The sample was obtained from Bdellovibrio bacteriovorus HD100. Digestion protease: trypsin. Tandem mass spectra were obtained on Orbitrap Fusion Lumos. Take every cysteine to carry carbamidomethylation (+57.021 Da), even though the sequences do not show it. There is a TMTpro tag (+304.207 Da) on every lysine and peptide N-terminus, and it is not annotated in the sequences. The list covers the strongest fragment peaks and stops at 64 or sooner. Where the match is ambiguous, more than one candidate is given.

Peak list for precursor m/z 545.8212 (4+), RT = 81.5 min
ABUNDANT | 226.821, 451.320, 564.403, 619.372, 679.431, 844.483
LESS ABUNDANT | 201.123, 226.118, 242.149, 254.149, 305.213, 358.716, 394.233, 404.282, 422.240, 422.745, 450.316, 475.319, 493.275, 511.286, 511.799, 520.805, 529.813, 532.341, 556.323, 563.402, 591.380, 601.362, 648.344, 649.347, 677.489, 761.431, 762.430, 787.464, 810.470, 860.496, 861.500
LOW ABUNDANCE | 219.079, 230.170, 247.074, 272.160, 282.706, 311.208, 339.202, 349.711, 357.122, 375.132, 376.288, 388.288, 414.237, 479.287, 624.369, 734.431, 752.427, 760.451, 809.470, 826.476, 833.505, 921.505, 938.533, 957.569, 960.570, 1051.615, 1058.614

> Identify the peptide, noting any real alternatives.
VAGSPAGITALQMDIK
Confidence: very high
Could also be: -

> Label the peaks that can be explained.
internal-MD-CO 219.08, internal-PAG 226.12, internal-LQ 242.15, internal-MD 247.07, internal-GIT-H2O 254.15, internal-GIT 272.16, y_2++ 282.71, whole tag 305.21, internal-PAGI 339.20, internal-QMD 375.13, a_1+ 376.29, b_1+ 404.28, internal-TALQ 414.24, y_1+ 451.32, b_2+ 475.32, internal-PAGITA 511.29, b_3+ 532.34, y_2+ 564.40, a_4+ 591.38, b_4-H2O+ 601.36, b_4+ 619.37, y_3+ 679.43, b_6+ 787.46, y_4+ 810.47, b_7-H2O+ 826.48, b_7+ 844.48, y_5-NH3+ 921.51, y_5+ 938.53, b_8+ 957.57, y_6+ 1051.62, b_9+ 1058.61

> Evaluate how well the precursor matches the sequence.
That is an error of +1.2 ppm, since the calculated m/z is 545.8206.

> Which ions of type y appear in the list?
y1, y2, y3, y4, y5 and y6.